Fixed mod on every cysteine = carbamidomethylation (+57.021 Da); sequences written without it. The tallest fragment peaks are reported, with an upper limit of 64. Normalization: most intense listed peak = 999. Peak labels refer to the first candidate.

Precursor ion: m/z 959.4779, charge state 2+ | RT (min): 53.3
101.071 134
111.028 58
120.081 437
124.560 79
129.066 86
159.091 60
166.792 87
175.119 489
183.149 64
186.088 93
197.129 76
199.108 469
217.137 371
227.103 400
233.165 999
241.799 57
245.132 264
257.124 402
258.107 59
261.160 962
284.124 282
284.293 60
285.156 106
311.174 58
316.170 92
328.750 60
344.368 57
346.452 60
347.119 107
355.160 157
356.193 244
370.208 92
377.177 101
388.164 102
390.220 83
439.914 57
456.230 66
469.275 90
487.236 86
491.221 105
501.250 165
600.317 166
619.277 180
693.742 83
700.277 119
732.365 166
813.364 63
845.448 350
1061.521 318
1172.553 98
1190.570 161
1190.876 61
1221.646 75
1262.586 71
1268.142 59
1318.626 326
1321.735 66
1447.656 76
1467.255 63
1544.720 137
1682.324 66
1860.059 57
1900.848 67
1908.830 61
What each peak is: 101.071 [imm. Q], 120.081 [imm. F], 129.066 [int GA], 175.119 [y1], 199.108 [int PE-CO], 227.103 [int PE], 233.165 [a2], 258.107 [int EGA], 261.160 [b2], 284.124 [int PEG], 355.160 [int PEGA], 356.193 [int LQN], 377.177 [y3], 469.275 [int LLQN], 491.221 [y4], 619.277 [y5], 732.365 [y6], 845.448 [y7], 1061.521 [y9], 1172.553 [y10-H2O], 1190.570 [y10], 1318.626 [y12], 1447.656 [y13], 1544.720 [y14]
Proposed peptide: LFLPEGAETDLLQNSDR
Posterior probability: 0.99
Runners-up: none found
Modified residues: none; Elemental formula: C83H132N22O30; Calculated monoisotopic mass: 1916.9480 Da; Intensity explained: 63%; Bonds covered: 12 of 16; Source protein: Glomulin (GLMN, Q92990); Organism: Homo sapiens

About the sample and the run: Species of origin: Homo sapiens. Conditions of this sample: clinical group: histologically normal; time: adult; material: monocytes; extract: basic reversed-phase peptide fractionation; method: basic reversed-phase fractionation, LTQ Orbitrap Velos; fraction: 24. Fragmentation mode: HCD.